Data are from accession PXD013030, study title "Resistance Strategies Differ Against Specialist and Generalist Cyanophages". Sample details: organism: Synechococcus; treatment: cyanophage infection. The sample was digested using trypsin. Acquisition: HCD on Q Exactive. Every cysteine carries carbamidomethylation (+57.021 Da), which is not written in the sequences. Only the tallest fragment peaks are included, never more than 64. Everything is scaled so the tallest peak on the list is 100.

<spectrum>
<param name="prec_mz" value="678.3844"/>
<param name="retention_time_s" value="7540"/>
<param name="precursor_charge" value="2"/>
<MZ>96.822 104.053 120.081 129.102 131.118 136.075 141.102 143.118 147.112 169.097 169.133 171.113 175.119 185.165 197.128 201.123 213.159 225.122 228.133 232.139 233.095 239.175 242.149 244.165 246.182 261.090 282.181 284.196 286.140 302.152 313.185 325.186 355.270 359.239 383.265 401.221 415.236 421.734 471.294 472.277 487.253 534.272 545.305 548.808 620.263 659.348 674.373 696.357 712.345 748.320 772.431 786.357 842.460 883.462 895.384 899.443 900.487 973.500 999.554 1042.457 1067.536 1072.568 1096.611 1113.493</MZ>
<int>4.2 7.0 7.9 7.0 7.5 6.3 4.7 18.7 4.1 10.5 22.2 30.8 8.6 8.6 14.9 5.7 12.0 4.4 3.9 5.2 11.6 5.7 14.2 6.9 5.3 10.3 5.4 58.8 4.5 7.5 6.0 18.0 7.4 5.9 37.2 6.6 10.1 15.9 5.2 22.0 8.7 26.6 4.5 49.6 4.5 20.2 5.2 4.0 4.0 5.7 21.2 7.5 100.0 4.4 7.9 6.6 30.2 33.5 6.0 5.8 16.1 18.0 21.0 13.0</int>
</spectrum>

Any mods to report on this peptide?
Modifications to report: none.

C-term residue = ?
K, that is, lysine.

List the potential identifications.
AVIVMPATTPEVK
Match probability: 99%

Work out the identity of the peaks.
104.05 -> imm M, 129.10 -> y1-H2O, 141.10 -> int PA-CO, 143.12 -> a2, 147.11 -> y1, 169.10 -> int PA, 171.11 -> b2, 185.17 -> int VI-CO, 213.16 -> int VI, 246.18 -> y2, 284.20 -> b3, 355.27 -> a4, 383.27 -> b4, 421.73 -> y8^2+, 472.28 -> y4, 487.25 -> y9^2+, 674.37 -> y6, 842.46 -> y8, 973.50 -> y9, 1072.57 -> y10
Likely interfering peptide: LQAFFQDASDGR/2 at m/z 677.82, with 175.12 -> y1, 232.14 -> y2, 242.15 -> b2, 313.19 -> b3, 620.26 -> y6, 748.32 -> y7, 895.38 -> y8, 1042.46 -> y9, 1113.49 -> y10